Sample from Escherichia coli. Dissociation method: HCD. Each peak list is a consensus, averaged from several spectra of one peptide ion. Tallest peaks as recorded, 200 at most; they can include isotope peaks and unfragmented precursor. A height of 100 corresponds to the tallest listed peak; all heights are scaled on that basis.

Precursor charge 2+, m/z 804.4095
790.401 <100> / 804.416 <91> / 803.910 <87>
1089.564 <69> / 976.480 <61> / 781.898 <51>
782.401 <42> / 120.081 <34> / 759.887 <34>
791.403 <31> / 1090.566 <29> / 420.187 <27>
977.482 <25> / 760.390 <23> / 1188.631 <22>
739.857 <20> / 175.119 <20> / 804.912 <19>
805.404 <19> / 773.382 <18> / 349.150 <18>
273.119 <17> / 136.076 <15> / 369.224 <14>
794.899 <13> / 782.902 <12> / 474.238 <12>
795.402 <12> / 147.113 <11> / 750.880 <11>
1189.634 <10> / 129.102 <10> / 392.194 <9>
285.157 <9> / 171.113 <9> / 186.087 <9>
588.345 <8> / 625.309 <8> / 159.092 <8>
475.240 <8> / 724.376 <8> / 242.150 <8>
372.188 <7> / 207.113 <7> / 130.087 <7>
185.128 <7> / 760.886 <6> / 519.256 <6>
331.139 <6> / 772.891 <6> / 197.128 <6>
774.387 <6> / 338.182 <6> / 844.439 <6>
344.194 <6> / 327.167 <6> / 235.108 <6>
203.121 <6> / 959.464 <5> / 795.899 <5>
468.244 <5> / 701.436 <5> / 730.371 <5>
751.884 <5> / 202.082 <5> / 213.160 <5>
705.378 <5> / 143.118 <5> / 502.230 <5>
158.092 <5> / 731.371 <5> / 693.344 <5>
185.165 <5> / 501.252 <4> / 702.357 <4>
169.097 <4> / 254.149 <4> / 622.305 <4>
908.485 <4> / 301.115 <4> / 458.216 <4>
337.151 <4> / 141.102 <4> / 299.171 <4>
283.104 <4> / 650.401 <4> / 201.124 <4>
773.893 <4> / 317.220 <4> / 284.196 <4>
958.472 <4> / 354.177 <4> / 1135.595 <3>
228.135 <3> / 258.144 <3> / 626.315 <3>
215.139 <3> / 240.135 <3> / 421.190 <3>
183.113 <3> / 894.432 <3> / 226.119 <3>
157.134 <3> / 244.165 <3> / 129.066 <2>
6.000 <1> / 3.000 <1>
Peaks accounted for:
175.119  y(1)+
338.182  y(2)+
622.305  y(4)+
693.344  y(5)+
790.401  y(6)+
976.480  y(7)+
1089.564  y(8)+
1188.631  y(9)+
235.108  b(2)+
349.150  b(3)+
420.187  b(4)+
519.256  b(5)+
158.092  y(1)-NH3+
458.216  y(3)-NH3+
331.139  b(3)-H2O+
502.230  b(5)-NH3+
207.113  a(2)+
392.194  a(4)+
804.416  precursor++
141.102  internal-PA-CO
143.118  internal-AV-CO
169.097  internal-PA
171.113  internal-AV
185.165  internal-VL-CO
186.087  internal-NA
202.082  internal-SN
213.160  internal-VL
273.119  internal-SNA
284.196  internal-AVL
285.157  internal-NAV
372.188  internal-SNAV
120.081  Imm-F
136.076  Imm-Y
159.092  Imm-W
421.190  b(4)+ iso1
791.403  y(6)+ iso1
804.912  precursor++ iso1
805.404  precursor++ iso2
977.482  y(7)+ iso1
1090.566  y(8)+ iso1
1189.634  y(9)+ iso1
Peptide matches:
#1 FSNAVLWPAFHYR, probability 99%
Mods: none
Molecular formula: C79H106N20O17
Calculated mass: 1606.8045 Da
Share of listed intensity explained: 55%
Cleavages seen: 10 of 12
Taxon: Escherichia coli